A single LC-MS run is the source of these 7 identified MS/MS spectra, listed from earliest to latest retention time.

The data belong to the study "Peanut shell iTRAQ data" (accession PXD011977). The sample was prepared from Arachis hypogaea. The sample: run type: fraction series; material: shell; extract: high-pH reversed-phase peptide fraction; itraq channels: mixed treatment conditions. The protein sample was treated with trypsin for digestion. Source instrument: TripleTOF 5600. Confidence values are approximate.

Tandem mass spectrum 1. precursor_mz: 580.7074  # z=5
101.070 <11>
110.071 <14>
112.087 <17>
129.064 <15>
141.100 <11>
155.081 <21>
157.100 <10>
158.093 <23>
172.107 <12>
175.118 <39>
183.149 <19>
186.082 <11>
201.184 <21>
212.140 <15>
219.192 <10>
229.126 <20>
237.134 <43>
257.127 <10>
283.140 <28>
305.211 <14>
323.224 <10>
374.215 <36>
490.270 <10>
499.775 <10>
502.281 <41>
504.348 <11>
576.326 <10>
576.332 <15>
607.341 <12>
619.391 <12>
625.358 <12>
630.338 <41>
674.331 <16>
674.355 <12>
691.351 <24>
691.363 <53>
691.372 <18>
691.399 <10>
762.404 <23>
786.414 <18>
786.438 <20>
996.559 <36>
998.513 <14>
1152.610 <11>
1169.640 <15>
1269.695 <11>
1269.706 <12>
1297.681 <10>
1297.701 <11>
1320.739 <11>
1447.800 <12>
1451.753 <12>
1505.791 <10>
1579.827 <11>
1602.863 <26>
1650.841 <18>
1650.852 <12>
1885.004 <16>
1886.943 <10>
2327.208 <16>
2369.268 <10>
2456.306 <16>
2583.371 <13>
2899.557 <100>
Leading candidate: [iTRAQ8plex]-RDDAPRPGQPGQAPRPIGVGAGAGAAR
Certainty: 99%
Next best: none found
Fragment matches:
101.070 <11> (Imm-Q)
110.071 <14> (none)
112.087 <17> (Imm-R-NH3)
129.064 <15> (int. GA)
141.100 <11> (none)
155.081 <21> (int. PG)
157.100 <10> (none)
158.093 <23> (y1-NH3)
172.107 <12> (none)
175.118 <39> (y1)
183.149 <19> (none)
186.082 <11> (none)
201.184 <21> (none)
212.140 <15> (none)
219.192 <10> (none)
229.126 <20> (y2-NH3)
237.134 <43> (none)
257.127 <10> (none)
283.140 <28> (int. PGQ)
305.211 <14> (tag ion)
323.224 <10> (none)
374.215 <36> (y4)
490.270 <10> (y12-NH3++)
499.775 <10> (b6-NH3++)
502.281 <41> (y6)
504.348 <11> (none)
576.326 <10> (b8-H2O++)
576.332 <15> (b2)
607.341 <12> (none)
619.391 <12> (none)
625.358 <12> (y14++)
630.338 <41> (y8)
674.331 <16> (b3-NH3)
674.355 <12> (none)
691.351 <24> (none)
691.363 <53> (b3)
691.372 <18> (none)
691.399 <10> (none)
762.404 <23> (b4)
786.414 <18> (y10)
786.438 <20> (none)
996.559 <36> (y12)
998.513 <14> (b6-NH3)
1152.610 <11> (b8-NH3)
1169.640 <15> (b8)
1269.695 <11> (a9)
1269.706 <12> (none)
1297.681 <10> (none)
1297.701 <11> (b9)
1320.739 <11> (y15)
1447.800 <12> (none)
1451.753 <12> (b11)
1505.791 <10> (none)
1579.827 <11> (b12)
1602.863 <26> (y18)
1650.841 <18> (none)
1650.852 <12> (b13)
1885.004 <16> (y21)
1886.943 <10> (none)
2327.208 <16> (none)
2369.268 <10> (none)
2456.306 <16> (none)
2583.371 <13> (b24)
2899.557 <100> (prec)

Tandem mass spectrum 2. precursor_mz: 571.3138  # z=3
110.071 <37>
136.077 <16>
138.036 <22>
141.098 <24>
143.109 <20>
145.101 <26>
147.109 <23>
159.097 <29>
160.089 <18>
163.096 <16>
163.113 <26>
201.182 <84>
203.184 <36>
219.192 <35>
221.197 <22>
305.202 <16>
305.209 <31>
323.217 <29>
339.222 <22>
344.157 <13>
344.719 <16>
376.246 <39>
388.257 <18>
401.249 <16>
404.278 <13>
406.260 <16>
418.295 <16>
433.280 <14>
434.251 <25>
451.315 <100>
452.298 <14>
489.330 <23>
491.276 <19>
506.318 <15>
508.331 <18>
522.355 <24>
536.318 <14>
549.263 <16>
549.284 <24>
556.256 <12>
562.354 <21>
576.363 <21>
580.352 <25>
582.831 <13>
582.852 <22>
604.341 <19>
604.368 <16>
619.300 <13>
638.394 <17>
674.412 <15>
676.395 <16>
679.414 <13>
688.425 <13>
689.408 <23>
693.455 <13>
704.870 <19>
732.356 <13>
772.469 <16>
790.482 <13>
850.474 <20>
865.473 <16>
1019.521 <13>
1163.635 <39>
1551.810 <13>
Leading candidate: [iTRAQ8plex]-ALAETGGDLEK[iTRAQ8plex]
Certainty: 99%
Next best: none found
Fragment matches:
110.071 <37> (none)
136.077 <16> (none)
138.036 <22> (none)
141.098 <24> (none)
143.109 <20> (none)
145.101 <26> (none)
147.109 <23> (none)
159.097 <29> (none)
160.089 <18> (none)
163.096 <16> (none)
163.113 <26> (none)
201.182 <84> (none)
203.184 <36> (none)
219.192 <35> (none)
221.197 <22> (none)
305.202 <16> (none)
305.209 <31> (tag ion)
323.217 <29> (none)
339.222 <22> (none)
344.157 <13> (none)
344.719 <16> (none)
376.246 <39> (b1)
388.257 <18> (none)
401.249 <16> (none)
404.278 <13> (none)
406.260 <16> (none)
418.295 <16> (none)
433.280 <14> (none)
434.251 <25> (none)
451.315 <100> (y1)
452.298 <14> (none)
489.330 <23> (b2)
491.276 <19> (none)
506.318 <15> (none)
508.331 <18> (none)
522.355 <24> (none)
536.318 <14> (none)
549.263 <16> (none)
549.284 <24> (none)
556.256 <12> (none)
562.354 <21> (none)
576.363 <21> (none)
580.352 <25> (y2)
582.831 <13> (none)
582.852 <22> (none)
604.341 <19> (none)
604.368 <16> (none)
619.300 <13> (none)
638.394 <17> (none)
674.412 <15> (none)
676.395 <16> (none)
679.414 <13> (none)
688.425 <13> (none)
689.408 <23> (b4)
693.455 <13> (none)
704.870 <19> (none)
732.356 <13> (none)
772.469 <16> (none)
790.482 <13> (none)
850.474 <20> (none)
865.473 <16> (none)
1019.521 <13> (b8)
1163.635 <39> (none)
1551.810 <13> (none)

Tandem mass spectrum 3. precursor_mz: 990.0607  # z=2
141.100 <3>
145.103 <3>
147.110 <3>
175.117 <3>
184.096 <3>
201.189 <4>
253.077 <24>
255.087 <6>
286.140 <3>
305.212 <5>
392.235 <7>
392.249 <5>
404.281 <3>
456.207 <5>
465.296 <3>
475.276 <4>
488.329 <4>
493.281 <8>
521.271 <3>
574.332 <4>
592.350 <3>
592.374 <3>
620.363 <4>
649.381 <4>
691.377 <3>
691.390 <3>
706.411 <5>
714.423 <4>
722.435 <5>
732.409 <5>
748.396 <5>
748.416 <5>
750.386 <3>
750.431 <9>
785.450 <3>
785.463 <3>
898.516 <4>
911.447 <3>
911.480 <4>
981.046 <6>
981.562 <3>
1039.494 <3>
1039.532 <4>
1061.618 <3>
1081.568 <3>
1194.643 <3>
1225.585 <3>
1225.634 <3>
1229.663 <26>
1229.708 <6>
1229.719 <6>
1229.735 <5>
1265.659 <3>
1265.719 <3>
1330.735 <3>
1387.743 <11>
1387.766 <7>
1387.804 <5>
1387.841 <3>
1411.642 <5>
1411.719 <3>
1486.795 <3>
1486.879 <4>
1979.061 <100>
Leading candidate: [iTRAQ8plex]-STVGTPAYIAPEVLTR
Certainty: 99%
Next best: none found
Fragment matches:
141.100 <3> (none)
145.103 <3> (none)
147.110 <3> (none)
175.117 <3> (y1)
184.096 <3> (none)
201.189 <4> (none)
253.077 <24> (none)
255.087 <6> (none)
286.140 <3> (none)
305.212 <5> (tag ion)
392.235 <7> (none)
392.249 <5> (b1)
404.281 <3> (none)
456.207 <5> (none)
465.296 <3> (a2)
475.276 <4> (b2-H2O)
488.329 <4> (none)
493.281 <8> (none)
521.271 <3> (none)
574.332 <4> (none)
592.350 <3> (b3)
592.374 <3> (none)
620.363 <4> (none)
649.381 <4> (b4)
691.377 <3> (none)
691.390 <3> (none)
706.411 <5> (none)
714.423 <4> (y6)
722.435 <5> (a5)
732.409 <5> (b5-H2O)
748.396 <5> (none)
748.416 <5> (none)
750.386 <3> (none)
750.431 <9> (b5)
785.450 <3> (y7)
785.463 <3> (none)
898.516 <4> (none)
911.447 <3> (none)
911.480 <4> (none)
981.046 <6> (prec-H2O++)
981.562 <3> (prec-NH3++)
1039.494 <3> (none)
1039.532 <4> (none)
1061.618 <3> (y9)
1081.568 <3> (b8)
1194.643 <3> (none)
1225.585 <3> (none)
1225.634 <3> (none)
1229.663 <26> (none)
1229.708 <6> (y11)
1229.719 <6> (none)
1229.735 <5> (none)
1265.659 <3> (none)
1265.719 <3> (b10)
1330.735 <3> (y12)
1387.743 <11> (none)
1387.766 <7> (y13)
1387.804 <5> (none)
1387.841 <3> (none)
1411.642 <5> (none)
1411.719 <3> (none)
1486.795 <3> (none)
1486.879 <4> (none)
1979.061 <100> (none)

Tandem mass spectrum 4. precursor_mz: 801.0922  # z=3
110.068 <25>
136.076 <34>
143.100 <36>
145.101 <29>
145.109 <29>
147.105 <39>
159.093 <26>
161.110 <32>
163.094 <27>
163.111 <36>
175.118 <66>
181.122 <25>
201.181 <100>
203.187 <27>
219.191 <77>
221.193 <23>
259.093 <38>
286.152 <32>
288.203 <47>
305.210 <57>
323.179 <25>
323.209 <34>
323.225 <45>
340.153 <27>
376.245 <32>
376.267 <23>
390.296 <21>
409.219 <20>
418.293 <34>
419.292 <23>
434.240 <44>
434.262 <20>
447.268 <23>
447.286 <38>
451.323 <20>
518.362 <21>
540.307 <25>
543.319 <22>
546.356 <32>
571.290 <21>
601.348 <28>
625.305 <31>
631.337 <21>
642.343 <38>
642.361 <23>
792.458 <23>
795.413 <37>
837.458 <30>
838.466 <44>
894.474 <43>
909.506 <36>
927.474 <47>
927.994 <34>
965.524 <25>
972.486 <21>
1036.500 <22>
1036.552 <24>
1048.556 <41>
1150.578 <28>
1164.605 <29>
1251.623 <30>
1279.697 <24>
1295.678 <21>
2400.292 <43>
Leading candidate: [iTRAQ8plex]-EHAPVALGASGAAAVVAESYAR
Certainty: 99%
Next best: none found
Fragment matches:
110.068 <25> (none)
136.076 <34> (Imm-Y)
143.100 <36> (none)
145.101 <29> (none)
145.109 <29> (none)
147.105 <39> (none)
159.093 <26> (none)
161.110 <32> (none)
163.094 <27> (none)
163.111 <36> (none)
175.118 <66> (y1)
181.122 <25> (none)
201.181 <100> (none)
203.187 <27> (none)
219.191 <77> (none)
221.193 <23> (none)
259.093 <38> (none)
286.152 <32> (none)
288.203 <47> (none)
305.210 <57> (tag ion)
323.179 <25> (none)
323.209 <34> (none)
323.225 <45> (none)
340.153 <27> (y6-NH3++)
376.245 <32> (none)
376.267 <23> (none)
390.296 <21> (none)
409.219 <20> (y3)
418.293 <34> (none)
419.292 <23> (none)
434.240 <44> (none)
434.262 <20> (b1)
447.268 <23> (none)
447.286 <38> (none)
451.323 <20> (none)
518.362 <21> (none)
540.307 <25> (b8++)
543.319 <22> (a2)
546.356 <32> (none)
571.290 <21> (none)
601.348 <28> (none)
625.305 <31> (y5)
631.337 <21> (none)
642.343 <38> (b3)
642.361 <23> (none)
792.458 <23> (none)
795.413 <37> (y7)
837.458 <30> (none)
838.466 <44> (b5)
894.474 <43> (y8)
909.506 <36> (b6)
927.474 <47> (none)
927.994 <34> (none)
965.524 <25> (none)
972.486 <21> (none)
1036.500 <22> (none)
1036.552 <24> (y10)
1048.556 <41> (none)
1150.578 <28> (none)
1164.605 <29> (y12)
1251.623 <30> (y13)
1279.697 <24> (none)
1295.678 <21> (none)
2400.292 <43> (none)

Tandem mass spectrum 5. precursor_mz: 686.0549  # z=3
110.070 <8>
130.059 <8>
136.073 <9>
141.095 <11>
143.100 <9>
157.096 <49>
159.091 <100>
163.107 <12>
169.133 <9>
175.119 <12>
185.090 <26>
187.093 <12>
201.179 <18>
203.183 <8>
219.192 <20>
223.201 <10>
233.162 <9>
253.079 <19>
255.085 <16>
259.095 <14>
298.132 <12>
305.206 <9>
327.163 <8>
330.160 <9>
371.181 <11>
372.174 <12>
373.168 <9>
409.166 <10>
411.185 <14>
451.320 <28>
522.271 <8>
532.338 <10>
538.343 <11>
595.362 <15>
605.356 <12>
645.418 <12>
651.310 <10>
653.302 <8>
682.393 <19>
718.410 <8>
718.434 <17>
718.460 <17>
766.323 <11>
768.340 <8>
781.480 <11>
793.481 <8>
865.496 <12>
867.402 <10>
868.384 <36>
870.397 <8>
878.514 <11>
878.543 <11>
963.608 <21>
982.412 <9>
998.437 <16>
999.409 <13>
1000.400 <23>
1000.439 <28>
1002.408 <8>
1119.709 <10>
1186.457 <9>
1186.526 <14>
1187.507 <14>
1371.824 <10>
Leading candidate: [iTRAQ8plex]-ATGALFLEAPVSGSK[iTRAQ8plex]
Certainty: 90%
Next best: none found
Fragment matches:
110.070 <8> (none)
130.059 <8> (none)
136.073 <9> (none)
141.095 <11> (none)
143.100 <9> (none)
157.096 <49> (none)
159.091 <100> (none)
163.107 <12> (none)
169.133 <9> (none)
175.119 <12> (none)
185.090 <26> (none)
187.093 <12> (none)
201.179 <18> (none)
203.183 <8> (none)
219.192 <20> (none)
223.201 <10> (none)
233.162 <9> (none)
253.079 <19> (none)
255.085 <16> (none)
259.095 <14> (none)
298.132 <12> (none)
305.206 <9> (none)
327.163 <8> (none)
330.160 <9> (none)
371.181 <11> (none)
372.174 <12> (none)
373.168 <9> (none)
409.166 <10> (none)
411.185 <14> (none)
451.320 <28> (y1)
522.271 <8> (none)
532.338 <10> (none)
538.343 <11> (y2)
595.362 <15> (y3)
605.356 <12> (b4)
645.418 <12> (none)
651.310 <10> (none)
653.302 <8> (none)
682.393 <19> (y4)
718.410 <8> (none)
718.434 <17> (b5)
718.460 <17> (none)
766.323 <11> (none)
768.340 <8> (none)
781.480 <11> (y5)
793.481 <8> (none)
865.496 <12> (b6)
867.402 <10> (none)
868.384 <36> (none)
870.397 <8> (none)
878.514 <11> (y6)
878.543 <11> (none)
963.608 <21> (none)
982.412 <9> (none)
998.437 <16> (none)
999.409 <13> (none)
1000.400 <23> (none)
1000.439 <28> (none)
1002.408 <8> (none)
1119.709 <10> (none)
1186.457 <9> (none)
1186.526 <14> (none)
1187.507 <14> (none)
1371.824 <10> (none)

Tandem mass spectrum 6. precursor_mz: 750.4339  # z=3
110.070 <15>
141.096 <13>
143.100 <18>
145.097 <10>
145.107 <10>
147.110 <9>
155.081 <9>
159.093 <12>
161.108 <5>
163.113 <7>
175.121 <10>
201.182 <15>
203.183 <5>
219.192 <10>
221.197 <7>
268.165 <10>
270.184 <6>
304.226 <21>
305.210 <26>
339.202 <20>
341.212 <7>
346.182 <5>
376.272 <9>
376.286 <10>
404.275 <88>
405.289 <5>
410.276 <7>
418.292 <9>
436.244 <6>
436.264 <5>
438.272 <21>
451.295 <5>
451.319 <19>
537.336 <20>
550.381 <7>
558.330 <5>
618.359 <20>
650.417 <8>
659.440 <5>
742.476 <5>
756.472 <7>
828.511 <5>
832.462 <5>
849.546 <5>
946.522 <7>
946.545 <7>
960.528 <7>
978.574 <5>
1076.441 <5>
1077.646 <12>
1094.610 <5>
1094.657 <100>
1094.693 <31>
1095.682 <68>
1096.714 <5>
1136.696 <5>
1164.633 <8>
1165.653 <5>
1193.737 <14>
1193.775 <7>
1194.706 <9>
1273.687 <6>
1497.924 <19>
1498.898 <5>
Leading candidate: [iTRAQ8plex]-RFEALGWHVIWVK[iTRAQ8plex]
Certainty: 90%
Next best: none found
Fragment matches:
110.070 <15> (Imm-H)
141.096 <13> (none)
143.100 <18> (none)
145.097 <10> (none)
145.107 <10> (none)
147.110 <9> (none)
155.081 <9> (none)
159.093 <12> (Imm-W)
161.108 <5> (none)
163.113 <7> (none)
175.121 <10> (none)
201.182 <15> (none)
203.183 <5> (none)
219.192 <10> (none)
221.197 <7> (none)
268.165 <10> (none)
270.184 <6> (none)
304.226 <21> (none)
305.210 <26> (tag ion)
339.202 <20> (none)
341.212 <7> (none)
346.182 <5> (none)
376.272 <9> (none)
376.286 <10> (none)
404.275 <88> (none)
405.289 <5> (none)
410.276 <7> (none)
418.292 <9> (none)
436.244 <6> (none)
436.264 <5> (none)
438.272 <21> (none)
451.295 <5> (none)
451.319 <19> (y1)
537.336 <20> (none)
550.381 <7> (y2)
558.330 <5> (none)
618.359 <20> (none)
650.417 <8> (none)
659.440 <5> (none)
742.476 <5> (none)
756.472 <7> (none)
828.511 <5> (none)
832.462 <5> (none)
849.546 <5> (y4)
946.522 <7> (none)
946.545 <7> (none)
960.528 <7> (none)
978.574 <5> (b6)
1076.441 <5> (none)
1077.646 <12> (none)
1094.610 <5> (none)
1094.657 <100> (none)
1094.693 <31> (none)
1095.682 <68> (none)
1096.714 <5> (none)
1136.696 <5> (none)
1164.633 <8> (b7)
1165.653 <5> (none)
1193.737 <14> (none)
1193.775 <7> (none)
1194.706 <9> (none)
1273.687 <6> (none)
1497.924 <19> (none)
1498.898 <5> (none)
Likely interfering peptide: [iTRAQ8plex]-VPGLAVVIVGNR, 2+, precursor 749.47. Ions: 346.182 (y3) | 558.330 (y5) | 742.476 (b5) | 756.472 (y7) | 1094.657 (y11)

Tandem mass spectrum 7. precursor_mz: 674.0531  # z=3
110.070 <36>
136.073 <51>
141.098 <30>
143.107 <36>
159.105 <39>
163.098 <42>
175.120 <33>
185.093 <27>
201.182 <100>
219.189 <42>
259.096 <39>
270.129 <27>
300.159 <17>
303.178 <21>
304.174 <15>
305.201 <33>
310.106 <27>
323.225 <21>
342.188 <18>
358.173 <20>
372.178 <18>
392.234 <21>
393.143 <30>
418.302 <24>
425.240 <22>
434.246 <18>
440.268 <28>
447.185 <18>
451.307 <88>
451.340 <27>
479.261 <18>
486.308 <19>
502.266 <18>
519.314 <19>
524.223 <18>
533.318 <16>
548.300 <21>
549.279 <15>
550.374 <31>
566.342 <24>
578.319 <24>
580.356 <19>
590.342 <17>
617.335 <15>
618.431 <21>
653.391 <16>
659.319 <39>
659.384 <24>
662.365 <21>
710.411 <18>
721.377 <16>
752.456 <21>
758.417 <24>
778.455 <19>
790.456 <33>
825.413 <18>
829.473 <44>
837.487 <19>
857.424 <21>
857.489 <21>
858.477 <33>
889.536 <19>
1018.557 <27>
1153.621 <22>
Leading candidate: [iTRAQ8plex]-SLIDGVEHIAMVK[iTRAQ8plex]
Certainty: 90%
Next best: none found
Fragment matches:
110.070 <36> (Imm-H)
136.073 <51> (none)
141.098 <30> (none)
143.107 <36> (none)
159.105 <39> (none)
163.098 <42> (none)
175.120 <33> (none)
185.093 <27> (none)
201.182 <100> (none)
219.189 <42> (none)
259.096 <39> (none)
270.129 <27> (none)
300.159 <17> (none)
303.178 <21> (none)
304.174 <15> (none)
305.201 <33> (none)
310.106 <27> (none)
323.225 <21> (none)
342.188 <18> (none)
358.173 <20> (none)
372.178 <18> (none)
392.234 <21> (b1)
393.143 <30> (none)
418.302 <24> (none)
425.240 <22> (none)
434.246 <18> (none)
440.268 <28> (none)
447.185 <18> (none)
451.307 <88> (y1)
451.340 <27> (none)
479.261 <18> (none)
486.308 <19> (none)
502.266 <18> (none)
519.314 <19> (none)
524.223 <18> (none)
533.318 <16> (none)
548.300 <21> (none)
549.279 <15> (none)
550.374 <31> (y2)
566.342 <24> (none)
578.319 <24> (b8++)
580.356 <19> (none)
590.342 <17> (none)
617.335 <15> (none)
618.431 <21> (none)
653.391 <16> (none)
659.319 <39> (none)
659.384 <24> (none)
662.365 <21> (none)
710.411 <18> (none)
721.377 <16> (none)
752.456 <21> (y4)
758.417 <24> (y11++)
778.455 <19> (none)
790.456 <33> (b5)
825.413 <18> (none)
829.473 <44> (none)
837.487 <19> (none)
857.424 <21> (none)
857.489 <21> (none)
858.477 <33> (none)
889.536 <19> (b6)
1018.557 <27> (b7)
1153.621 <22> (none)